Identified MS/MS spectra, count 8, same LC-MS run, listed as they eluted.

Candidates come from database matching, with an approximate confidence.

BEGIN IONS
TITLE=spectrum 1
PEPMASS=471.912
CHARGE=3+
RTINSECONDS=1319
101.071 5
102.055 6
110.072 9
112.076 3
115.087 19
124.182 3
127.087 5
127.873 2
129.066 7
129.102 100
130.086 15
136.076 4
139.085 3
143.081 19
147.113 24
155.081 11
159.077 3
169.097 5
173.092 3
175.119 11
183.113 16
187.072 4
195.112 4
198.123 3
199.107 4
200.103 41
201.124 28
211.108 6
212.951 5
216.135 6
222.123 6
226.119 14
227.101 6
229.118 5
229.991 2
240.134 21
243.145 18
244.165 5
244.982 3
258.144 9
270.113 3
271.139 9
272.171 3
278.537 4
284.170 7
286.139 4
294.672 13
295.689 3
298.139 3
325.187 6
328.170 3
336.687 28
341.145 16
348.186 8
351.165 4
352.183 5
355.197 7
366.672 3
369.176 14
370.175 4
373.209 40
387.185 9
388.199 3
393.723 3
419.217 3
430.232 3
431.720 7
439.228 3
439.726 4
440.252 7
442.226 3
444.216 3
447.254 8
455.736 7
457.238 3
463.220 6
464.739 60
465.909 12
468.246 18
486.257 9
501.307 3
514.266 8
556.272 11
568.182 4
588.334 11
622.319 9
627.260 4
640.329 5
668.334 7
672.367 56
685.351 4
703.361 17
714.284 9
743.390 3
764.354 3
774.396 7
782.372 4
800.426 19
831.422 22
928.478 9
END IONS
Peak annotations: a1 102.055, y1-H2O 129.102, y1-NH3 130.086, y1 147.113, int. PGA 226.119, b2-H2O 240.134, b2 258.144, y5++ 294.672, int. VPGA 325.187, int. PGAD 341.145, y6++ 352.183, y3-H2O 355.197, b3-H2O 369.176, y3 373.209, b3 387.185, int. SKPE 442.226, y9-H2O++ 455.736, y9++ 464.739, parent-H2O+++ 465.909, b4-H2O 468.246, b4 486.257, y4 501.307, y10++ 514.266, int. PGADSK 556.272, y5 588.334, b6-H2O 622.319, b6 640.329, y6-H2O 685.351, y6 703.361, y7 774.396, y8 831.422, y9 928.478
Best match: EKEVPGADSKPEK
Confidence in the match: almost certain, 99%
Not ruled out: none
Organism: Mus musculus
Probable second peptide in the scan: AAGAPQVNSK [z=2] - b2 143.081, b3 200.103, b4 271.139, y3 348.186, y4 447.254, y6 672.367, y8 800.426

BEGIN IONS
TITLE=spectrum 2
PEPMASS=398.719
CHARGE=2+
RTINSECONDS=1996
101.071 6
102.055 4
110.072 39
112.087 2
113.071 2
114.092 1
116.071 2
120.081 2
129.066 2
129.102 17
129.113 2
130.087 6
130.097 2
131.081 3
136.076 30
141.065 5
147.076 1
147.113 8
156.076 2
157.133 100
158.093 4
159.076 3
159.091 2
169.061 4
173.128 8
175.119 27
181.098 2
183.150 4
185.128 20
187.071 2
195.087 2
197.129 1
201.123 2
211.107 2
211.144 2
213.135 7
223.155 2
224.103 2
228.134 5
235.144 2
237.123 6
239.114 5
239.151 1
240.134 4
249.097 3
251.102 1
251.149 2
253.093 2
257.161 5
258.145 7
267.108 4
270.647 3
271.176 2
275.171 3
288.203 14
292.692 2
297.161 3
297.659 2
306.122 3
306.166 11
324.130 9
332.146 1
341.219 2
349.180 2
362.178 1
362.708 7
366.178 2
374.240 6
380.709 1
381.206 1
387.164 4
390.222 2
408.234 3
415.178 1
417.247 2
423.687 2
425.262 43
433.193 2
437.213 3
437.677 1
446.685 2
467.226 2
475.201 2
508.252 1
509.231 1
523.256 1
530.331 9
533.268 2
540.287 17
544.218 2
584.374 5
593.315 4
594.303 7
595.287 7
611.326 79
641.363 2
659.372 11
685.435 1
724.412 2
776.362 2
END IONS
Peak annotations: a1 102.055, imm. H 110.072, y1-H2O 129.102, y1-NH3 130.087, y1 147.113, a2 239.114, b2-H2O 249.097, b2 267.108, b3-H2O 306.122, b3 324.130, y4 374.240, y6 530.331
Best match: EHGVLGGK
Confidence in the match: highly likely, 85%
Not ruled out: HEGVLGGK - less likely, 10%
These differ by one swap of neighbours.
Organism: Mus musculus
Probable second peptide in the scan: AIADHIR [z=2] - y1 175.119, b2 185.128, y2 288.203, y3 425.262, b5 508.252, y4 540.287, y5 611.326, y6 724.412

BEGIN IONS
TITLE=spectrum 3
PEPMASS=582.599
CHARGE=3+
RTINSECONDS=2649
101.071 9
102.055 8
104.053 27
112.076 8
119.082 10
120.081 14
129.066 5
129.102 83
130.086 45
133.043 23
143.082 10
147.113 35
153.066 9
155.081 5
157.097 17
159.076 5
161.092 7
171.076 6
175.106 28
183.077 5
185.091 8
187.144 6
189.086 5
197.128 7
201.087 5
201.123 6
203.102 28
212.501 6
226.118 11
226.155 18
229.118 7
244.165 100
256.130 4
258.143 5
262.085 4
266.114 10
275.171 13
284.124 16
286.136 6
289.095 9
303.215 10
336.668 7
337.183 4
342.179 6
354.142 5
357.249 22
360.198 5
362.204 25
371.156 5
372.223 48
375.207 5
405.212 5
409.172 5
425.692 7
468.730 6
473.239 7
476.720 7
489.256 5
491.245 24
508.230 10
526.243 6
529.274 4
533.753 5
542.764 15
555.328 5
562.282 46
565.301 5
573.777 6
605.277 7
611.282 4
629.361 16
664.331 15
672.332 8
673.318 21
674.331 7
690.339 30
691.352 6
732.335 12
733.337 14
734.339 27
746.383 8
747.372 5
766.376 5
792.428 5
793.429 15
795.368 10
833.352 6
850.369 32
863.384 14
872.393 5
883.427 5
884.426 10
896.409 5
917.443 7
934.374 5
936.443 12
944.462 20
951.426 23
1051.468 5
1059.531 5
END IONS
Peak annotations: imm. Q 101.071, imm. E 102.055, imm. M 104.053, imm. F 120.081, y1-H2O 129.102, y1-NH3 130.086, imm. C(cam) 133.043, y1 147.113, y2-NH3 201.123, y3-NH3 258.143, y3 275.171, y7-H2O++ 336.668, y4 362.204, b3 405.212, y8++ 425.692, y5-H2O 473.239, y5 491.245, y6 562.282, b6 664.331, y7-H2O 672.332, y7-NH3 673.318, y7 690.339, b7 795.368, y8-NH3 833.352, y8 850.369, b8 896.409, y9 951.426
Best match: FKEASTMTC[Carbamidomethyl]QAESGAK
Confidence in the match: almost certain, 99%
Not ruled out: none
Organism: Mus musculus

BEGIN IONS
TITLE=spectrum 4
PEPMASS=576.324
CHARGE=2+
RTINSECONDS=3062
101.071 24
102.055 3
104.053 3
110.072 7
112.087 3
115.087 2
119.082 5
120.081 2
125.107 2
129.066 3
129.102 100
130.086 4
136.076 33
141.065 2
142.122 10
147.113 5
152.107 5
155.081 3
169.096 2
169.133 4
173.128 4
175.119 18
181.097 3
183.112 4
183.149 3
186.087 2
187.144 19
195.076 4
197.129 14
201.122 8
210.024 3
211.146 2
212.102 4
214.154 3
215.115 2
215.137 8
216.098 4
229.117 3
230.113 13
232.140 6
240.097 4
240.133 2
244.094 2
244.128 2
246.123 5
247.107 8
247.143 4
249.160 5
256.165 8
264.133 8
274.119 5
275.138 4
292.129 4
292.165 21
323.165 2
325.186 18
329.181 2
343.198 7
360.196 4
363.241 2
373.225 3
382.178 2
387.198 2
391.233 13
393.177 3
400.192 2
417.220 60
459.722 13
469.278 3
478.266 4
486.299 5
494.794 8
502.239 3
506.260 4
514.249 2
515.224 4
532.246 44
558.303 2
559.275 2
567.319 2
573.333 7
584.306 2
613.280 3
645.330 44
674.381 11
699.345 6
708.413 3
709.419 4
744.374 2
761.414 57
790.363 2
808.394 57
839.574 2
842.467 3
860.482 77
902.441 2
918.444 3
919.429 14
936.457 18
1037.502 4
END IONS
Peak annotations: imm. R-NH3 112.087, imm. Y 136.076, y1 175.119, b2-NH3 275.138, b2 292.165, y6-NH3++ 329.181, a3 363.241, b3-H2O 373.225, b3 391.233, y4-NH3 469.278, b4 478.266, y4 486.299, y9++ 494.794, parent-H2O++ 567.319, y5 573.333, y6 674.381, y7 761.414, y8-H2O 842.467, y8 860.482
Best match: YKVSTSPLTR
Confidence in the match: almost certain, 99%
Not ruled out: none
Organism: Mus musculus

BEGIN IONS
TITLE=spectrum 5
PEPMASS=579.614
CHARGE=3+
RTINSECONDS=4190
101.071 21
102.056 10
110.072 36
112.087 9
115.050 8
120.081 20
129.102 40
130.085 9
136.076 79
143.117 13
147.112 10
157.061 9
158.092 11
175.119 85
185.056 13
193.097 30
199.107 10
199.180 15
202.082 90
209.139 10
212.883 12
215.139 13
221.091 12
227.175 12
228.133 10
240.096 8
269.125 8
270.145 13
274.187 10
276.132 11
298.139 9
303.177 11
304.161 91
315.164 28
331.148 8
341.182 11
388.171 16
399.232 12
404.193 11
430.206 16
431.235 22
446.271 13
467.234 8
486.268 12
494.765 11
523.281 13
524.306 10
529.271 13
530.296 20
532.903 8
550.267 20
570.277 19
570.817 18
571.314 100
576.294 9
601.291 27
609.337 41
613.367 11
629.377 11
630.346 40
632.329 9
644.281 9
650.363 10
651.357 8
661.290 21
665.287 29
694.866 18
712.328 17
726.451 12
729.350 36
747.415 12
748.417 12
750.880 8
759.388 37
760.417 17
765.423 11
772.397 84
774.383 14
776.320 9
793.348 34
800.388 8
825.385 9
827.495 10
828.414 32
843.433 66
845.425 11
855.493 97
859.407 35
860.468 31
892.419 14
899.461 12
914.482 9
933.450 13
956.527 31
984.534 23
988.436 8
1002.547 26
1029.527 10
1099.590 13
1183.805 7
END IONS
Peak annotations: imm. Q 101.071, imm. E 102.056, imm. R-NH3 112.087, imm. F 120.081, y1-NH3 158.092, y1 175.119, y2 274.187, b2 276.132, y6-H2O++ 388.171, b3 404.193, y4-CH4SO 486.268, y4 550.267, y5-CH4SO 601.291, b5 661.290, y5 665.287, y6-CH4SO 729.350, b6 774.383, y6-NH3 776.320, y6 793.348, b7 845.425, y7 892.419, y8-CH4SO 899.461
Best match: FQQEQLAVQDEM[Oxidation]VR
Confidence in the match: highly likely, 90%
Not ruled out: none
Organism: Mus musculus

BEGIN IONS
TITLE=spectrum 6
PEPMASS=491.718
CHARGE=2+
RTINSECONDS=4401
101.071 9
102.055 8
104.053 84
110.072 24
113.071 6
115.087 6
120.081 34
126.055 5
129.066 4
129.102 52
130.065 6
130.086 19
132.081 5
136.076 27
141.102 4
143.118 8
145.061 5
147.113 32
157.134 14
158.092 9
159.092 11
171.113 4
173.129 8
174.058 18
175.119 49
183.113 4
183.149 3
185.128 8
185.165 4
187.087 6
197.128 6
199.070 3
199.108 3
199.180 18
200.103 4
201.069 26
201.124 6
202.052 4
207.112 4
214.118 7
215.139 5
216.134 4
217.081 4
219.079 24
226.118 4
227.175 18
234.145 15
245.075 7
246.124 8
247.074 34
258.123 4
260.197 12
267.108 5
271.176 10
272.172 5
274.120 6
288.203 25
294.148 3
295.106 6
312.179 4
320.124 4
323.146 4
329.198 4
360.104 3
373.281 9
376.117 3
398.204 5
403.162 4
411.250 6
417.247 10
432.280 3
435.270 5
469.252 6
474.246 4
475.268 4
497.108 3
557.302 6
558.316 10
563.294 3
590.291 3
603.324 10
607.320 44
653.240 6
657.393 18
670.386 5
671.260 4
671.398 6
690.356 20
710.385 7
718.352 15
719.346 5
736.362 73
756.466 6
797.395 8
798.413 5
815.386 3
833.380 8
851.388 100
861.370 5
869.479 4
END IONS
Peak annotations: imm. E 102.055, imm. M 104.053, imm. F 120.081, y1-NH3 158.092, y1 175.119, int. DE-CO 217.081, a2 219.079, int. DE 245.075, b2 247.074, y2-NH3 271.176, y2 288.203, int. DGF 320.124, int. DED 360.104, b3 376.117, y3 435.270, y4-NH3 475.268, y5-NH3 590.291, y5 607.320, y6-H2O 718.352, y6 736.362, y7-H2O 833.380, y7 851.388
Best match: MDEDGFLR
Confidence in the match: almost certain, 99%
Not ruled out: none

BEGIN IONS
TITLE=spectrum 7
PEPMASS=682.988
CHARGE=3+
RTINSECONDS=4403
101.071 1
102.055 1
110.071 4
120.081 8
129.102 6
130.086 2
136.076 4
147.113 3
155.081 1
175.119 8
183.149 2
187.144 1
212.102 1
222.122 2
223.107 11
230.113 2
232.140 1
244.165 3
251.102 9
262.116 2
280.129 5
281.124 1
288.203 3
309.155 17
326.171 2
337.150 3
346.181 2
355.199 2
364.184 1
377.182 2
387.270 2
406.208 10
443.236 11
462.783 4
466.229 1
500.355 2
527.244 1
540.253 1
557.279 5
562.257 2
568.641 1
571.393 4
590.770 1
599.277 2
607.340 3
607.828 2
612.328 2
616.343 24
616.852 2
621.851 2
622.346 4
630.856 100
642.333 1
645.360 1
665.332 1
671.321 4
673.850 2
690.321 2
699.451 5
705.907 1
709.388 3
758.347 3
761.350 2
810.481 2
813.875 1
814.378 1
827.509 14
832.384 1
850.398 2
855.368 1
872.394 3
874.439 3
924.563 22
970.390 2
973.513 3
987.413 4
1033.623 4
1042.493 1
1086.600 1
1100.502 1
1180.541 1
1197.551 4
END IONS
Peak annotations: imm. Y 136.076, y1 175.119, int. GPG 212.102, y4++ 222.122, a2 223.107, y2 232.140, b2 251.102, int. PLD 326.171, y3 346.181, b3 364.184, y4 443.236, int. PLDNS 527.244, y5-NH3 540.253, y5 557.279, y11-NH3++ 590.770, y11++ 599.277, y6 671.321, y7 758.347, y16++ 813.875, y16++ isotope 814.378, b9-H2O 832.384, b9 850.398, y8-NH3 855.368, y8 872.394, y9-NH3 970.390, y9 987.413, y10 1100.502, y11-NH3 1180.541, y11 1197.551
Best match: SYLGPGSTSPLDNSNNPNGR
Confidence in the match: almost certain, 99%
Not ruled out: none
Organism: Mus musculus

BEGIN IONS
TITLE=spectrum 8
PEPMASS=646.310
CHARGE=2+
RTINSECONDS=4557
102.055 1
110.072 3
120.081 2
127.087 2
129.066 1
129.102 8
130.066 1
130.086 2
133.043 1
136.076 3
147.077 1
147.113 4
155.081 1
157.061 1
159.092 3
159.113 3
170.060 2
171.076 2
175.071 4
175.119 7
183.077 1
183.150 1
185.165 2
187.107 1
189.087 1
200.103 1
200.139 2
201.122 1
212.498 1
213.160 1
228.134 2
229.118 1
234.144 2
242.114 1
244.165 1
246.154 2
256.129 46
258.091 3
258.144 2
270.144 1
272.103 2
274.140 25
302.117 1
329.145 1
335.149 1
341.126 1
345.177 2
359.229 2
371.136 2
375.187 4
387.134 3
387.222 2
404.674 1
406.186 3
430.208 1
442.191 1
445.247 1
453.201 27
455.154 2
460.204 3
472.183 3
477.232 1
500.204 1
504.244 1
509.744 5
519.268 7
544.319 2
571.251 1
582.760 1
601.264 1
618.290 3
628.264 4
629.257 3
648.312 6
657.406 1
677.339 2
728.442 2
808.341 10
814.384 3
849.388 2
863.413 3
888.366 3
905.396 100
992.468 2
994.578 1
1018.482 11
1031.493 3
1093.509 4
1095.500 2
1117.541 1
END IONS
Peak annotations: imm. E 102.055, imm. C(cam) 133.043, a2 147.077, b2-H2O 157.061, int. SV-CO 159.113, b2 175.071, y1 175.119, int. VL-CO 185.165, int. SV 187.107, int. VL 213.160, b3-H2O 256.129, int. PC[Carbamidomethyl] 258.091, b3 274.140, y2 335.149, a4 359.229, int. PC[Carbamidomethyl]E 387.134, b4 387.222, y6++ 404.674, y3 406.186, y7++ 453.201, y8++ 509.744, y4 519.268, int. PC[Carbamidomethyl]ELA 571.251, y5 648.312, y6 808.341, y7-NH3 888.366, y7 905.396, y8 1018.482, y9 1117.541
Best match: SSVLPC[Carbamidomethyl]ELAC[Carbamidomethyl]R
Confidence in the match: almost certain, 99%
Not ruled out: none
Organism: Mus musculus

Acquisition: Organism: Mus musculus. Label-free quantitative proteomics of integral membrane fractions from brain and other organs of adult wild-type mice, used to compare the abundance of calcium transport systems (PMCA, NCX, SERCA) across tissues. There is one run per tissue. Experimental condition: genotype: wild type; material: forebrain; extract: integral membrane fraction (carbonate-extracted); time: adult. The digestion used trypsin.